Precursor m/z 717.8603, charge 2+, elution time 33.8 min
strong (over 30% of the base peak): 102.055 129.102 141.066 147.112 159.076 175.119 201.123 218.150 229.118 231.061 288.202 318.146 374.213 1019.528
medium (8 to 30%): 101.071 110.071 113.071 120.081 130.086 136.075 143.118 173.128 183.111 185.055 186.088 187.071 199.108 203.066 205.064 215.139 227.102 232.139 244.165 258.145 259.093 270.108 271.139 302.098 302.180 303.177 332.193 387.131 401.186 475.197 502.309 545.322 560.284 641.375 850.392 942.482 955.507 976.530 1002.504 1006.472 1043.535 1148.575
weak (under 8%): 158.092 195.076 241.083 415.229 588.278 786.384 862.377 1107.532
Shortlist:
1. VEVTGVEEIM[Oxidation]GQK (99%)
Modified residues: oxidation on M10; Formula: C60H103N15O23S; Bond coverage: 6 of 12; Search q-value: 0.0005; Protein: Lysine 2,3-aminomutase (PTTT1_LOCUS54020, A0A8J9SGT4); Order not fixed by the main ion series: V1-E2, G5-V6, E7-M10, G11-Q12
Peak annotations:
147.112	y_1
332.193	y_3
850.392	y_7
1006.472	y_9
1107.532	y_10
229.118	b_2
129.102	y_1-18
130.086	y_1-17
258.145	y_2-17
415.229	y_4-64
942.482	y_9-64
1043.535	y_10-64
201.123	a_2
318.146	int. IM[Oxidation]G
101.071	immonium Q
102.055	immonium E

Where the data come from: Species sampled: Phaeodactylum tricornutum. Recorded for this sample: strain: Pt1 CCMP2561; material: cells; time: 7 days. Protease used: trypsin. Fragmentation: HCD; instrument: Q Exactive HF.